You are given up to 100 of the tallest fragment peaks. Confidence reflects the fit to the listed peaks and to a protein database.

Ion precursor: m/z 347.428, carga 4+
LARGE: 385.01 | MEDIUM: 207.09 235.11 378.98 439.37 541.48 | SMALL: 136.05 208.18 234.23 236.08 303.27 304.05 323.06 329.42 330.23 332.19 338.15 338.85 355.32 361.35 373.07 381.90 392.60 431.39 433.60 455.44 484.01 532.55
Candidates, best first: {"AYAN[Deamidated]GFVHLHTR": "95%"}
Mods: deamidation on N4
Calculated monoisotopic mass: 1385.6840 Da
Bonds covered: 6 of 11
Fragment ions: 136.05 [immonium Y]; 207.09 [a2 or y3^2]; 235.11 [b2]; 361.35 [y9^3]; 378.98 [y10-H2O^3]; 381.90 [y6^2]; 385.01 [y10^3]; 439.37 [y11^3]; 455.44 [y7^2]; 484.01 [y8^2]; 541.48 [y9^2]

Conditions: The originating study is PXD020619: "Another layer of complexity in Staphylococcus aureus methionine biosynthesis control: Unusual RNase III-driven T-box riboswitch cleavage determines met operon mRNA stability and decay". Source organism: Staphylococcus aureus subsp. aureus str. Newman. The digestion used trypsin. MS2 fragmentation method: CID. Fragment masses are of low resolution, good to about 0.5 m/z.